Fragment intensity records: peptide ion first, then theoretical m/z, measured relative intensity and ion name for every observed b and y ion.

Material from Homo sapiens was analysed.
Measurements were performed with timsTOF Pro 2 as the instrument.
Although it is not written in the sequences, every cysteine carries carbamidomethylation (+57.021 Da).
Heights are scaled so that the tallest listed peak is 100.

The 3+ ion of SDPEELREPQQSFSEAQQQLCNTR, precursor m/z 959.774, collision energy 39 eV
[390.21] 52 (y3)
[429.16] 34 (b4)
[550.24] 100 (y4)
[558.20] 57 (b5)
[559.77] 38 (y9++)
[591.28] 43 (b10++)
[655.30] 50 (b11++)
[663.32] 33 (y5)
[667.81] 30 (y11++)
[671.29] 24 (b6)
[698.82] 39 (b12++)
[741.34] 20 (y12++)
[791.38] 35 (y6)
[827.39] 28 (b7)
[848.89] 32 (y14++)
[880.39] 42 (b15++)
[915.91] 39 (b16++)
[919.44] 23 (y7)
[956.43] 52 (b8)
[961.44] 48 (y16++)
[979.94] 49 (b17++)
[1047.50] 38 (y8)
[1104.02] 46 (y18++)
[1118.54] 35 (y9)
[1164.54] 37 (b20++)
[1181.54] 39 (b10)
[1244.56] 26 (b21++)
[1309.60] 23 (b11)
[1334.61] 44 (y11)
[1338.13] 63 (y22++)
[1396.63] 43 (b12)

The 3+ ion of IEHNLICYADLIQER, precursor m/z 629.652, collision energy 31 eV
[432.22] 41 (y3)
[494.24] 69 (b4)
[504.26] 100 (y8++)
[545.30] 46 (y4)
[607.32] 70 (b5)
[658.39] 69 (y5)
[720.40] 48 (b6)
[773.42] 69 (y6)
[844.45] 70 (y7)
[880.43] 39 (b7)
[1007.52] 73 (y8)
[1167.55] 31 (y9)
[1229.56] 47 (b10)

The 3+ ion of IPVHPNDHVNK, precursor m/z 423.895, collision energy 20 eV
[261.16] 20 (y2)
[360.22] 13 (y3)
[387.20] 26 (b7++)
[412.21] 31 (y7++)
[447.27] 10 (b4)
[455.73] 21 (b8++)
[480.74] 24 (y8++)
[497.28] 19 (y4)
[530.27] 27 (y9++)
[562.29] 15 (b10++)
[578.80] 100 (y10++)
[823.41] 25 (y7)
[960.46] 13 (y8)

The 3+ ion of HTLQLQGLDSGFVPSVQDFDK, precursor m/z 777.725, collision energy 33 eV
[409.21] 6 (y3)
[446.26] 44 (b8++)
[468.23] 100 (y8++)
[480.26] 61 (b4)
[503.77] 57 (b9++)
[517.76] 48 (y9++)
[575.80] 29 (b11++)
[593.34] 19 (b5)
[649.33] 35 (b12++)
[652.29] 26 (y5)
[698.86] 39 (b13++)
[721.40] 36 (b6)
[751.36] 26 (y6)
[778.42] 17 (b7)
[838.39] 30 (y7)
[891.50] 36 (b8)
[935.45] 72 (y8)
[1006.53] 34 (b9)
[1034.52] 29 (y9)
[1035.52] 28 (b19++)
[1093.56] 12 (b10)
[1150.59] 19 (b11)
[1181.58] 20 (y10)
[1297.65] 16 (b12)
[1325.64] 28 (y12)
[1396.72] 19 (b13)
[1440.66] 14 (y13)

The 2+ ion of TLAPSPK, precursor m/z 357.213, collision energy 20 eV
[244.17] 48 (y2)
[286.18] 59 (b3)
[331.20] 43 (y3)
[428.25] 100 (y4)
[470.26] 47 (b5)

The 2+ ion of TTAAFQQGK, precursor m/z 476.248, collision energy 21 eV
[203.10] 51 (b2)
[274.14] 40 (b3)
[332.19] 58 (y3)
[460.25] 48 (y4)
[607.32] 43 (y5)
[678.36] 100 (y6)
[748.36] 6 (b7)
[749.39] 64 (y7)
[805.38] 26 (b8)
[850.44] 30 (y8)

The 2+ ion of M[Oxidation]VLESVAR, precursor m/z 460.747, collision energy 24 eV
[345.22] 49 (y3)
[360.20] 36 (b3)
[432.26] 100 (y4)
[489.24] 45 (b4)
[561.30] 86 (y5)
[746.38] 51 (b7)

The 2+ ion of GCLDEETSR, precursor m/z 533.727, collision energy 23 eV
[218.06] 43 (b2)
[262.15] 25 (y2)
[331.14] 33 (b3)
[363.20] 28 (y3)
[446.17] 23 (b4)
[492.24] 23 (y4)
[575.21] 14 (b5)
[621.28] 100 (y5)
[704.26] 23 (b6)
[736.31] 70 (y6)
[805.30] 21 (b7)
[849.39] 60 (y7)
[892.34] 20 (b8)

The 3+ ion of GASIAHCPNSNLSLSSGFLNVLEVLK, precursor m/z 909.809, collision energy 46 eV
[260.20] 6 (y2)
[329.18] 12 (b4)
[349.16] 23 (b7++)
[359.27] 37 (y3)
[400.22] 18 (b5)
[454.71] 18 (b9++)
[464.30] 20 (y8++)
[488.31] 100 (y4)
[498.22] 14 (b10++)
[537.28] 49 (b6)
[537.83] 22 (y9++)
[555.24] 62 (b11++)
[566.34] 11 (y10++)
[601.39] 34 (y5)
[609.86] 31 (y11++)
[611.79] 41 (b12++)
[653.37] 3 (y12++)
[655.30] 40 (b13++)
[697.31] 61 (b7)
[700.46] 64 (y6)
[709.92] 11 (y13++)
[711.84] 12 (b14++)
[755.36] 20 (b15++)
[794.36] 11 (b8)
[798.88] 20 (b16++)
[814.50] 59 (y7)
[827.39] 14 (b17++)
[900.92] 24 (b18++)
[908.40] 37 (b9)
[910.51] 15 (y17++)
[927.59] 56 (y8)
[995.44] 24 (b10)
[1014.48] 14 (b20++)
[1064.02] 22 (b21++)
[1074.66] 62 (y9)
[1109.48] 38 (b11)
[1120.56] 17 (b22++)
[1131.68] 33 (y10)
[1185.08] 12 (b23++)
[1200.12] 16 (y22++)
[1218.71] 44 (y11)
[1222.56] 34 (b12)
[1305.74] 34 (y12)
[1309.60] 23 (b13)
[1418.83] 23 (y13)
[1422.68] 9 (b14)
[1505.86] 11 (y14)
[1509.71] 18 (b15)

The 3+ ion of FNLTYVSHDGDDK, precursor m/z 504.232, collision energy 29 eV
[375.20] 43 (b3)
[434.19] 51 (y4)
[549.22] 46 (y5)
[568.75] 63 (y10++)
[625.28] 56 (b11++)
[686.27] 20 (y6)
[773.31] 92 (y7)
[872.37] 100 (y8)
[1035.44] 87 (y9)
[1136.49] 41 (y10)

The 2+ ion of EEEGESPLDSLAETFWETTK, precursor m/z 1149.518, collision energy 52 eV
[661.23] 100 (b6)
[664.33] 62 (y5)
[871.37] 62 (b8)
[1041.49] 59 (y8)
[1112.53] 34 (y9)

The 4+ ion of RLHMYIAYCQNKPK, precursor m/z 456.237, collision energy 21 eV
[387.70] 38 (y6++)
[407.25] 44 (b3)
[407.72] 63 (b6++)
[443.24] 69 (b7++)
[469.23] 76 (y7++)
[486.30] 49 (y4)
[504.75] 57 (y8++)
[538.29] 40 (b4)
[561.29] 62 (y9++)
[604.79] 77 (b9++)
[614.36] 40 (y5)
[642.82] 100 (y10++)
[708.34] 59 (y11++)
[774.39] 65 (y6)
[814.44] 36 (b6)
[885.48] 42 (b7)
[937.46] 45 (y7)
[1008.49] 26 (y8)
[1048.54] 31 (b8)